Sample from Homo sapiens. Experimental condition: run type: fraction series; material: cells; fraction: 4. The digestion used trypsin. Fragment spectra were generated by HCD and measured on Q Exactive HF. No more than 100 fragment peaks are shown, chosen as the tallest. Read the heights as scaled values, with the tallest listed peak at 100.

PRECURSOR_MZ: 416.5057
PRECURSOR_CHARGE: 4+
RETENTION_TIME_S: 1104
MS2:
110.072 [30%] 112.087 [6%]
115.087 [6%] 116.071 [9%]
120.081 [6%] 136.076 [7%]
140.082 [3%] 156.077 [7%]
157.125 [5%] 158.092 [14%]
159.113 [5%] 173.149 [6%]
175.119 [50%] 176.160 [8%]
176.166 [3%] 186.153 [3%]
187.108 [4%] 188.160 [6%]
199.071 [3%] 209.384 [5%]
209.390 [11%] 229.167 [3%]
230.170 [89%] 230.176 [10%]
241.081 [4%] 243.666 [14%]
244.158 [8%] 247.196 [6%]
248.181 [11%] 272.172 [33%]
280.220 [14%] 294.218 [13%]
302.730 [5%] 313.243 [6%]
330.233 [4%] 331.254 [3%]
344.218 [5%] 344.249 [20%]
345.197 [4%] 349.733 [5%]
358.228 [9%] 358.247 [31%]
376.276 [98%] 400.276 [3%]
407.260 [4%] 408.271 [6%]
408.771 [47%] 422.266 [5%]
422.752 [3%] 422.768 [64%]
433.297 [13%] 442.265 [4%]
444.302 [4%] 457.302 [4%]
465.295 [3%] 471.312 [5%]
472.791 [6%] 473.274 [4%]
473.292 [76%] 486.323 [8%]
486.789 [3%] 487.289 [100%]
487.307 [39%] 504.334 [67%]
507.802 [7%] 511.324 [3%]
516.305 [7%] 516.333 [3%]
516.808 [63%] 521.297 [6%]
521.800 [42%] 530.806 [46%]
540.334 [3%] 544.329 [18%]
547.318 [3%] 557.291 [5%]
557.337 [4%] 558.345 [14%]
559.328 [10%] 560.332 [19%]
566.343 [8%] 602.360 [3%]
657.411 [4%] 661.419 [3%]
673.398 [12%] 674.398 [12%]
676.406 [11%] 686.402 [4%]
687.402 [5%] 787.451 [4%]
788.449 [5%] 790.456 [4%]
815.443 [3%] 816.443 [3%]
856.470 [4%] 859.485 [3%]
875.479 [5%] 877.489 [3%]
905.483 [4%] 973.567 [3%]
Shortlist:
1. [TMT6plex]-K[TMT6plex]QEESVQK[TMT6plex] (confident, 99%)
Chemical formula: C64[13C]12H130N15[15N]3O22; Share of listed intensity explained: 43%; Cleavages seen: 7 of 7; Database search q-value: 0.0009; Measured neutral mass: 1661.994 Da; Residues the ladder does not order: none
Peak assignments: 230.170 = cleaved tag | 244.158 = y2-17^2 | 294.218 = b1^2 | 349.733 = b2-17^2 | 358.247 = b2^2 | 376.276 = y1 | 422.768 = b3^2 | 486.323 = y2-18 | 487.289 = b4^2 | 487.307 = y2-17 | 504.334 = y2 | 521.800 = b5-18^2 | 530.806 = b5^2 | 973.567 = b4